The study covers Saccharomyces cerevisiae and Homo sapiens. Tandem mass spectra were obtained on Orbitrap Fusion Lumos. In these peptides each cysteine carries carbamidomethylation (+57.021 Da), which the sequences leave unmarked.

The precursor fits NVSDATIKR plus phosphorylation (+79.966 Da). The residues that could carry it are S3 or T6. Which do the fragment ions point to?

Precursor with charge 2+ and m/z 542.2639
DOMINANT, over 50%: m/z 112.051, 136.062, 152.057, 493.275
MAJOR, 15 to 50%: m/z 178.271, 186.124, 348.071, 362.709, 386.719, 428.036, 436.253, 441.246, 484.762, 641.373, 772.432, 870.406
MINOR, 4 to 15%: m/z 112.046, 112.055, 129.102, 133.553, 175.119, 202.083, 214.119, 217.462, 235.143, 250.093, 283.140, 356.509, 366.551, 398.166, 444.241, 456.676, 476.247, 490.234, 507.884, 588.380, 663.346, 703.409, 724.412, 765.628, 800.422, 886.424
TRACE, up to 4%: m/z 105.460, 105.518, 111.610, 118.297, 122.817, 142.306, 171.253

There is a fit between y5+ at 588.380 and y6+ at 703.409 and S3, and none between y5+ at 588.380 and y6+ at 703.409 and T6. NVS[+79.9663]DATIKR, with S3 as the site.

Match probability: 99%
Labelled peaks:
- 175.119: y1+
- 186.124: a2+
- 214.119: b2+
- 283.140: b3-H3PO4+
- 386.719: y7-H3PO4++
- 398.166: b4-H3PO4+
- 436.253: y8-H3PO4++
- 493.275: parent-H3PO4++
- 588.380: y5+
- 703.409: y6+
- 772.432: y7-H3PO4+
- 870.406: y7+